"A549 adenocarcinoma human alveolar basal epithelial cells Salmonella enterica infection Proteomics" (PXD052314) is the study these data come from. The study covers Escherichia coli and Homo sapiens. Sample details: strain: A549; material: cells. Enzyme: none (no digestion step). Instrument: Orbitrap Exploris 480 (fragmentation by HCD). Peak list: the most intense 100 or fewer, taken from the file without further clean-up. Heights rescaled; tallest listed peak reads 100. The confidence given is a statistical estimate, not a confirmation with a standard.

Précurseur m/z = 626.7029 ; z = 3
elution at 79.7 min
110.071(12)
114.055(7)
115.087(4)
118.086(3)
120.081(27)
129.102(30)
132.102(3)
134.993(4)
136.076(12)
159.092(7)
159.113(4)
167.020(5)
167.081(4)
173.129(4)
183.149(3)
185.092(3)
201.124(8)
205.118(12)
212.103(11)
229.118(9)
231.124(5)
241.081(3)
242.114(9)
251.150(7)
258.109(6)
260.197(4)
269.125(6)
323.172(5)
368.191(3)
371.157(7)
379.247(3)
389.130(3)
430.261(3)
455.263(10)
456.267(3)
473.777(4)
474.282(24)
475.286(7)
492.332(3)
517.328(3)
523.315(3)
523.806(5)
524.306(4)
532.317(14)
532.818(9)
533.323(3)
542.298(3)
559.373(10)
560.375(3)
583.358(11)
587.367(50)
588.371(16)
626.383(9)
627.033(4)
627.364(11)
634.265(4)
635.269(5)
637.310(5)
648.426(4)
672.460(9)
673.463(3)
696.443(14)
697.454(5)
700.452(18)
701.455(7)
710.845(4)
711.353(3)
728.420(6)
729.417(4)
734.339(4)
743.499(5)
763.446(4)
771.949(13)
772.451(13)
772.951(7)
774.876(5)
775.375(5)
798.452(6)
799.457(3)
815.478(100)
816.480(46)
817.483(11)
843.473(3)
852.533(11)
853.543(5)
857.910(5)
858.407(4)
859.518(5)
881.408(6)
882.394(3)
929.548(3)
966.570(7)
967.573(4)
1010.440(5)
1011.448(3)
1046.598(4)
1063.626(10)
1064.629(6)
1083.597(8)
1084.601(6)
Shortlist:
- RGLFIIDPNGVIKHLSV (near certain, 99%)
PTMs: none | Chemical formula: C87H144N24O22 | Calculated mass: 1877.0887 Da | Precursor error: -1.0 ppm | Cleavages seen: 12 of 16 | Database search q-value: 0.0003 | Protein match: Thioredoxin-dependent peroxide reductase, mitochondrial (PRDX3, P30048) | Residues: 184-200 | Precursor neutral mass: 1877.087 Da
Marked peaks: b7 at 815.48, b5 at 587.37, b7 M+1 at 816.48, imm F at 120.08, b4 at 474.28, b6 at 700.45, b5 M+1 at 588.37, y10 2+ at 532.32, y6 at 696.44, b14-NH3 2+ at 772.45, b14-H2O 2+ at 771.95, imm H at 110.07, y2 at 205.12, internal PN at 212.10, b7 M+2 at 817.48, y8 at 852.53, y5 at 583.36, a5 at 559.37, y10 at 1063.63, y4 at 455.26, internal ID at 229.12, a6 at 672.46, y10 2+ M+1 at 532.82, b10 at 1083.60, internal LS at 201.12, internal HL at 251.15, b6 M+1 at 701.46, y9 at 966.57, b14-NH3 2+ M+1 at 772.95, b4 M+1 at 475.29, internal PNG at 269.13, b10 M+1 at 1084.60, b7-NH3 at 798.45, y10 M+1 at 1064.63, y10-NH3 2+ at 523.81, y8 M+1 at 853.54, y10-NH3 at 1046.60, y9 M+1 at 967.57, internal LS-CO at 173.13, y10-NH3 2+ M+1 at 524.31, b10 2+ at 542.30, internal IKH at 379.25, y10-H2O 2+ at 523.32, a6 M+1 at 673.46, internal PNGV at 368.19, y1 at 118.09, internal IKHL at 492.33, a5 M+1 at 560.38, y10 2+ M+2 at 533.32, y4 M+1 at 456.27, b7-NH3 M+1 at 799.46